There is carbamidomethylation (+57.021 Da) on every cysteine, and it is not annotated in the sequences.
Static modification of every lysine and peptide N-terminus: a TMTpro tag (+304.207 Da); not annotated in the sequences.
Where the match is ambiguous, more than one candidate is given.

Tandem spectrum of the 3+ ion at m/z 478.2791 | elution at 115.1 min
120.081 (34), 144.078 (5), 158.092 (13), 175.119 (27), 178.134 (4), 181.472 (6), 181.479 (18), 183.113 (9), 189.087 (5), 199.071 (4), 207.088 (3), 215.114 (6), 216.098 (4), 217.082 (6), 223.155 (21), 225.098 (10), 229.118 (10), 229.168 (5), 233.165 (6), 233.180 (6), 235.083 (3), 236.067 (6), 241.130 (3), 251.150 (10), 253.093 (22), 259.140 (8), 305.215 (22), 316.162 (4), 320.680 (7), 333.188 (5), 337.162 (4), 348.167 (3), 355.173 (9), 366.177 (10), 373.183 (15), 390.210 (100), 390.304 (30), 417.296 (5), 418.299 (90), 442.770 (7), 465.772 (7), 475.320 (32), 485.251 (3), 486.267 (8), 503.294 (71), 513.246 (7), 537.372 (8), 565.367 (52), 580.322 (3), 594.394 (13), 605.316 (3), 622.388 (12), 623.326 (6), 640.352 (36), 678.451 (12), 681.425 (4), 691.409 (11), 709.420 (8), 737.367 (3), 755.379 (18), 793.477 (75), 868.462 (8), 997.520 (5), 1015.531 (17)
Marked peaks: 390.210: y4, 418.299: b1, 793.477: b4, 503.294: y5, 565.367: b2, 640.352: y6, 120.081: immonium F, 390.304: a1, 175.119: y1, 305.215: tag ion, 253.093: int. DH, 223.155: int. HI-CO, 755.379: y7, 1015.531: y9, 373.183: y4-NH3, 158.092: y1-NH3, 678.451: b3, 366.177: int. LDH, 229.118: int. LD, 251.150: int. HI, 225.098: int. DH-CO, 868.462: y8, 486.267: y5-NH3, 537.372: a2, 259.140: y2-NH3, 320.680: y6^2+, 465.772: b5^2+, 513.246: int. FLDH, 623.326: y6-NH3, 333.188: y3, 997.520: y9-H2O, 316.162: y3-NH3, 216.098: int. GGT, 737.367: y7-H2O
Proposed peptide: IFLDHIGGTR (very high)
Modified residues: only the fixed ones | Chemical formula: C59[13C]7H106N16[15N]2O17 | Calculated monoisotopic mass: 1431.8159 Da | Matched intensity: 79% | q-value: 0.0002 | Precursor neutral mass: 1431.815 Da | Order not shown by the fragments: G8-T9

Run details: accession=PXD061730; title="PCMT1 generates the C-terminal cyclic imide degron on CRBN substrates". Species in the dataset: Homo sapiens and Mus musculus. Digestion was done with trypsin. MS instrument: Orbitrap Eclipse | fragmentation: HCD.